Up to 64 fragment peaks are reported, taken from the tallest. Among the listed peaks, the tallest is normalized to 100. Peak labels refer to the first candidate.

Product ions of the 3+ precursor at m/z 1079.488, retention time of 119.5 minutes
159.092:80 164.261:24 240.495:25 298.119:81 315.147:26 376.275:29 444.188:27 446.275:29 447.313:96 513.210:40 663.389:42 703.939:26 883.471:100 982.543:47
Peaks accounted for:
ion	m/z
y1	376.275
y2	447.313
y4	663.389
y6	883.471
y7	982.543
b3	444.188
b2-H2O	298.119
b4-H2O	513.210
WQ internal	315.147
Imm-W	159.092
Rank 1: [+42.0106]-SWQSYVDNLMADGSC[+57.0215]QDAAIVGYTDAK[+229.1629], probability 0.60 or none of these, probability 0.40

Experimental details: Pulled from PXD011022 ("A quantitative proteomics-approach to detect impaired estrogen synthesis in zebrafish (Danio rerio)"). Sample species: Danio rerio. Experimental condition: material: testis; time: 21 days exposure. Digest: trypsin. Measured on Q Exactive.